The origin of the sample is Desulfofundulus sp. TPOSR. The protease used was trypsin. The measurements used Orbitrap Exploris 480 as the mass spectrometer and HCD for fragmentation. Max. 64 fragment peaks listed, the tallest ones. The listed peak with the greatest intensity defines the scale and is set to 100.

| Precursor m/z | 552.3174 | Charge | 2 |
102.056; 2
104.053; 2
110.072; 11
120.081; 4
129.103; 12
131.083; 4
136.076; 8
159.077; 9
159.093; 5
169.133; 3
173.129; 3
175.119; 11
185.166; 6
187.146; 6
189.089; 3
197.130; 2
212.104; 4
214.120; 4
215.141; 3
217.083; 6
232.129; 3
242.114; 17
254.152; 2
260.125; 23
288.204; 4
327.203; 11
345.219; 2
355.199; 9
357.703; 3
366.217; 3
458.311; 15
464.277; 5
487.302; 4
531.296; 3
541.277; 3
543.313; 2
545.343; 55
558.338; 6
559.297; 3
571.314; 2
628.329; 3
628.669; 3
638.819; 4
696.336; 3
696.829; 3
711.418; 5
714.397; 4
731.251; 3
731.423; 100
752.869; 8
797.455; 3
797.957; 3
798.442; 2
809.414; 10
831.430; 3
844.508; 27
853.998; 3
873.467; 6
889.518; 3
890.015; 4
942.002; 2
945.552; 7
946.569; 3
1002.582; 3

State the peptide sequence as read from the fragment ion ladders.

Precursor m/z 552.3174, charge 2+, neutral mass 1102.620 Da.

y ladder, starting at 19.018 for water plus a proton, read from the C-terminus:
y1 175.119: +156.101 = R
y2 288.204: +113.085 = L/I
y4 458.311: +170.107 = a gap that may be A + V, or G + L/I (this step gives no order)
y5 545.343: +87.032 = S
y6 731.423: +186.080 = W
y7 844.508: +113.085 = L/I
y8 945.552: +101.044 = T
y9 1002.582: +57.030 = G
From the last y ion to the intact peptide (MH+): 101.05 = T

From the N-terminus, the b series, with one proton (1.007) as its origin:
b2 159.077: +158.070 = a gap that may be A + S, or G + T (this step gives no order)
b3 260.125: +101.048 = T
b5 559.297: +299.172 = a gap that may be L/I + W (this step gives no order)

Reading, N- to C-terminus: TGTLWS<gap 170.107>LR (unresolved stretches are given as masses). Leu and Ile weigh the same, so both are written L.

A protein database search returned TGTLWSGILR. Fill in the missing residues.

GI accounts for the 170.107 gap (calc. 170.106).
Its calculated mass is 1102.613 Da, and the precursor gives 1102.620.

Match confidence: 99%
Labelled peaks:
131.08	a2
159.08	b2
159.09	W immonium
175.12	y1
187.15	internal TL-CO
197.13	internal TL-H2O
215.14	internal TL
232.13	a3
242.11	b3-H2O
260.13	b3
288.20	y2
355.20	b4-H2O
357.70	y6-NH3++
366.22	y6++
458.31	y4
464.28	y8-H2O++
531.30	a5
541.28	b5-H2O
543.31	precursor-H2O++
545.34	y5
559.30	b5
714.40	y6-NH3
731.42	y6
844.51	y7
945.55	y8
1002.58	y9